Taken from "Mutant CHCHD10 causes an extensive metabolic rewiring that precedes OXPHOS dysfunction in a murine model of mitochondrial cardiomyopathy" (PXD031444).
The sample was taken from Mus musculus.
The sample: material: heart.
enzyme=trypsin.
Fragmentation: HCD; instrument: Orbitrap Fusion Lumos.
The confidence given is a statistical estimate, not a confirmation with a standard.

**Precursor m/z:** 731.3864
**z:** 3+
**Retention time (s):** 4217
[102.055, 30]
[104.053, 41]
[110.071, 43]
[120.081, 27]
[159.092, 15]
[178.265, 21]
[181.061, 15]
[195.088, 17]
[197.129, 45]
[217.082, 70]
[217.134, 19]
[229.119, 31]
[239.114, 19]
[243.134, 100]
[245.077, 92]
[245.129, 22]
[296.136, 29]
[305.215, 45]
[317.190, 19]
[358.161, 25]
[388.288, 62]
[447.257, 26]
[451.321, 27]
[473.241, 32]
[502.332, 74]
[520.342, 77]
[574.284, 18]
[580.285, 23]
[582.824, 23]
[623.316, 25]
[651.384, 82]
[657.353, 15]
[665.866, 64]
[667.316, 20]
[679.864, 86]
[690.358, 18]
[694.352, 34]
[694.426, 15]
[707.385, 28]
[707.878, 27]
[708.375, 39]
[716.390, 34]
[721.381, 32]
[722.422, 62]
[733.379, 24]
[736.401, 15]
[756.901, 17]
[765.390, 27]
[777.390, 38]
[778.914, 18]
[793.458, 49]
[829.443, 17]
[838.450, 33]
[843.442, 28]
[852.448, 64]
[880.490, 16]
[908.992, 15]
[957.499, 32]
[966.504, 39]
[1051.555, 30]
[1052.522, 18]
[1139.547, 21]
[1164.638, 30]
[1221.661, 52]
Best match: K(+304.21)SMAASGNLGHTPFLDEL
ID confidence: 99%
Modifications: a TMTpro tag on K1
Theoretical neutral mass: 2191.1268 Da
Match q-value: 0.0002
From protein: Cytochrome b-c1 complex subunit 2, mitochondrial (Uqcrc2, Q9DB77)
Protein's organism: Mus musculus
Neutral mass: 2191.137 Da
Order taken from the database: K1-S2, G7-N8, E17-L18
Marked peaks: 102.06 (immonium E); 104.05 (immonium M); 110.07 (immonium H); 120.08 (immonium F); 195.09 (internal GH); 217.08 (internal DE-CO); 217.13 (internal PF-CO); 229.12 (internal LD); 239.11 (internal HT); 243.13 (y2-H2O); 245.08 (internal DE); 245.13 (internal PF); 296.14 (internal GHT); 305.22 (tag ion); 317.19 (b3-H2O²⁺); 358.16 (y3-H2O); 473.24 (internal PFLD); 502.33 (b2-H2O); 520.34 (b2); 582.82 (b9²⁺); 651.38 (b3); 679.86 (b11²⁺); 694.43 (a4); 721.38 (b12-H2O²⁺); 722.42 (b4); 733.38 (y6); 778.91 (b13²⁺); 793.46 (b5); 843.44 (b14-H2O²⁺); 852.45 (b14²⁺); 880.49 (b6); 908.99 (b15²⁺); 957.50 (b16-H2O²⁺); 966.50 (b16²⁺); 1051.56 (b8); 1164.64 (b9); 1221.66 (b10)